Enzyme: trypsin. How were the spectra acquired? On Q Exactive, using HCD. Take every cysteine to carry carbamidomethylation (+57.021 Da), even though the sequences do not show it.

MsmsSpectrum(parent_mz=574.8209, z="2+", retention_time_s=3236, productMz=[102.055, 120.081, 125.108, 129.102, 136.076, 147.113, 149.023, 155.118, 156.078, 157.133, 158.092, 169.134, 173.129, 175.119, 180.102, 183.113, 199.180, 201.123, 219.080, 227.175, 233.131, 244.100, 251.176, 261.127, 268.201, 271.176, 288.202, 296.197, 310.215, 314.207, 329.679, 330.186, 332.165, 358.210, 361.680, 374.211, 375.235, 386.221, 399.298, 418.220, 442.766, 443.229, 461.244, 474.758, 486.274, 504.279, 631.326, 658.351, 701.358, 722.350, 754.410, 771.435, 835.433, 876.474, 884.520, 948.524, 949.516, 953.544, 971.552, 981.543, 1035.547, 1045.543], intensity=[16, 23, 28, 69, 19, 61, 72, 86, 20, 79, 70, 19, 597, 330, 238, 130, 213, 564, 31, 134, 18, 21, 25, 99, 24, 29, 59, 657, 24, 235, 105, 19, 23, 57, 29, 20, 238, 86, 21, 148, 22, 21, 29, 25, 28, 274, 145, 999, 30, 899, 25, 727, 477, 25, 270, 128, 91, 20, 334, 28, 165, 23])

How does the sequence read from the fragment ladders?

The 2+ precursor ion, m/z 574.8209, has neutral mass 1147.627 Da.

y ladder from the C-terminus, baseline water + proton = 19.018:
y1 175.119: +156.101 = R
y2 288.202: +113.083 = L/I
y3 375.235: +87.033 = S
y4 504.279: +129.044 = E
y6 722.350: +218.071 = a gap that fits A + M(+15.99), or M + S (order open)
y7 835.433: +113.083 = L/I
y8 948.524: +113.091 = L/I
y9 1035.547: +87.023 = S
MH+ - last y ion: 113.09 = L/I

The b ladder begins at 1.007 (a proton) and is read from the N-terminus:
b2 201.123: +200.116 = a gap that fits L/I + S, or T + V (order open)
b3 314.207: +113.084 = L/I

Sequence with mass gaps: LSLL(218.071 Da)ESLR. I and L are not distinguished.

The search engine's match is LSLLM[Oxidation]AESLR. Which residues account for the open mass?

Gap 218.071 -> M[Oxidation]A (218.073)
Whole peptide: calculated 1147.627 Da, measured 1147.627.

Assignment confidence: confident, 99%
Interpreted peaks:
mz,ion
102.055,immonium E
158.092,y1-NH3
173.129,a2
175.119,y1
183.113,b2-H2O
199.180,internal LL-CO
201.123,b2
219.080,internal M[Oxidation]A
227.175,internal LL
233.131,internal LM[Oxidation]-CO
261.127,internal LM[Oxidation]
271.176,y2-NH3
288.202,y2
296.197,b3-H2O
314.207,b3
329.679,y6-CH4SO++
332.165,internal LM[Oxidation]A
358.210,y3-NH3
361.680,y6++
374.211,internal LLM[Oxidation]
375.235,y3
386.221,y7-CH4SO++
418.220,y7++
442.766,y8-CH4SO++
461.244,internal SLLM[Oxidation]
474.758,y8++
504.279,y4
658.351,y6-CH4SO
722.350,y6
771.435,y7-CH4SO
835.433,y7
884.520,y8-CH4SO
948.524,y8
971.552,y9-CH4SO
1035.547,y9